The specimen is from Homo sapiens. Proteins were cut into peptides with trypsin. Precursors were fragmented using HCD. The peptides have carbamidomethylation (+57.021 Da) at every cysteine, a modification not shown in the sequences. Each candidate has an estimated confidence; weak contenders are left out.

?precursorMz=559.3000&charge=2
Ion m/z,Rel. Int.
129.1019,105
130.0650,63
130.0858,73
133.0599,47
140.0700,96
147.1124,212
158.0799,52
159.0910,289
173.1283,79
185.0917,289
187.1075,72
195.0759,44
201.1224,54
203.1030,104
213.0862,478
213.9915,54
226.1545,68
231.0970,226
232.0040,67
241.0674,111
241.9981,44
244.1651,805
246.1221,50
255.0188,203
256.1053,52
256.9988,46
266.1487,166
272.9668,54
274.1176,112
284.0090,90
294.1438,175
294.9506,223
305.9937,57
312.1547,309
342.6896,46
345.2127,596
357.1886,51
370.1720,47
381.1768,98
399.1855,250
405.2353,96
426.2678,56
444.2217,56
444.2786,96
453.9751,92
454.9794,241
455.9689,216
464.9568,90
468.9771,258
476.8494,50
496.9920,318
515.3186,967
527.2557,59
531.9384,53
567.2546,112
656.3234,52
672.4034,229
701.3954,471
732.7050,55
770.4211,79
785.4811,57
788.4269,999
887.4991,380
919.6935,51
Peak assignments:
ion	m/z
y1 +K	147.1124
y2 +P	244.1651
y3 +T	345.2127
y4 +V	444.2786
y5 +A	515.3186
y6 +W	701.3954
y7 +S	788.4269
y8 +V	887.4991
b2 +Q[+0.9840]T	231.0970
y1-H2O	129.1019
y1-NH3	130.0858
y2-H2O	226.1545
y4-H2O	426.2678
y6-NH3++	342.6896
y7-H2O	770.4211
b2-H2O	213.0862
b3-H2O	312.1547
b4-H2O	399.1855
a2	203.1030
int TV-CO	173.1283
int VS	187.1075
int TV	201.1224
int SW-CO	246.1221
int SW-H2O	256.1053
int SW	274.1176
int WAV	357.1886
int VSWA	444.2217
immonium W	159.0910
Match: Q[+0.9840]TVSWAVTPK
Conf.: 90%
Precursor error: +3.5 ppm | Cleavages seen: 8 of 9 | Protein: Alpha-2-macroglobulin (A2M, P01023) | Species: Homo sapiens | Precursor neutral mass: 1116.585 Da | Residues whose order the peaks leave open: Q1-T2